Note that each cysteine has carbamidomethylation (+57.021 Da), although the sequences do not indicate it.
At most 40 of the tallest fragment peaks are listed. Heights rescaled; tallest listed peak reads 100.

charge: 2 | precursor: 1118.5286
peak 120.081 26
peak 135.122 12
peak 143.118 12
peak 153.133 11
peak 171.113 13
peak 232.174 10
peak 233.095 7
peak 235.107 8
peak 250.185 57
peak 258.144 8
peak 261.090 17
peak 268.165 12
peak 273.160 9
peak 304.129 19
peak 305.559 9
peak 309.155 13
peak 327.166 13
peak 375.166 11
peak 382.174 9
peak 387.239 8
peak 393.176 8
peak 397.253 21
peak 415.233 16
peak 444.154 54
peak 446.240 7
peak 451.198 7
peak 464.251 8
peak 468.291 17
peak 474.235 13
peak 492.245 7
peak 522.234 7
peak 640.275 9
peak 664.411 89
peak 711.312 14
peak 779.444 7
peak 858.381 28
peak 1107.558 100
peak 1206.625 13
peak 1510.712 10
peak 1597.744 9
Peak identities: {"153.133": "y1", "250.185": "y2", "397.253": "y3", "468.291": "y4", "664.411": "y6", "779.444": "y7", "1107.558": "y10", "1206.625": "y11", "1510.712": "y14", "1597.744": "y15", "171.113": "b2", "258.144": "b3", "492.245": "b5", "135.122": "y1-H2O", "232.174": "y2-H2O", "327.166": "b4-H2O", "474.235": "b5-H2O", "143.118": "a2", "464.251": "a5", "235.107": "int SF", "268.165": "int PVA", "382.174": "int SFF", "415.233": "int PVAF", "444.154": "int PCAD", "640.275": "int PCADPV", "120.081": "immonium F"}
Best hit: AVSSFFSGSCVPCADPVAFPK[+6.0201]
Reliability: 0.99
Next best: nothing close
Monoisotopic mass: 2235.0436 Da | Explained intensity: 77%

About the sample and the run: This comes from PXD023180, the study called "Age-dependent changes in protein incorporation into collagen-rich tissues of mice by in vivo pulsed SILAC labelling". Origin (species): Mus musculus. Proteins were cut into peptides with trypsin. The fragments were produced by HCD.